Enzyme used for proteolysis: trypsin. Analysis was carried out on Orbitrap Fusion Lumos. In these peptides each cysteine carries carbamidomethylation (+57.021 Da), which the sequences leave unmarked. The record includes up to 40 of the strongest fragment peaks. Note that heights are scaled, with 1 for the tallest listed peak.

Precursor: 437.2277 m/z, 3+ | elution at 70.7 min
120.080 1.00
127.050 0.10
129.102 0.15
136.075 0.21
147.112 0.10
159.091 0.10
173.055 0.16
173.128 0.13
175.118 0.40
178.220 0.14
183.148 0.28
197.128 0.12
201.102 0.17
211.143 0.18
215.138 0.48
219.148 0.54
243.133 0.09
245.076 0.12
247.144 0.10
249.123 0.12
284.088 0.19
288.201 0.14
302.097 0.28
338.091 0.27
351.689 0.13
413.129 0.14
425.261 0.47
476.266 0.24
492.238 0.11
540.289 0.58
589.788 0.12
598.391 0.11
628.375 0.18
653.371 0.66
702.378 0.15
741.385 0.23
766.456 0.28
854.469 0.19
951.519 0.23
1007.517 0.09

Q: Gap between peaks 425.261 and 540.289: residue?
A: That is a gap of 115.028, so it matches aspartate (D) (residue mass 115.027).

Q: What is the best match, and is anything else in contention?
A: LEGDELLDHLR
P(correct): 99%

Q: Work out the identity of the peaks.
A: 175.118 -> y1; 215.138 -> a2; 243.133 -> b2; 284.088 -> int EGD-H2O; 288.201 -> y2; 302.097 -> int EGD; 425.261 -> y3; 540.289 -> y4; 589.788 -> y10-H2O²⁺; 653.371 -> y5; 766.456 -> y6

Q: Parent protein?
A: 1-acylglycerol-3-phosphate O-acyltransferase PNPLA3 (PNPLA3, Q9NST1), residues 296 to 306.

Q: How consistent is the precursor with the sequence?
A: The m/z calculates to 437.2297, so the error is -4.7 ppm.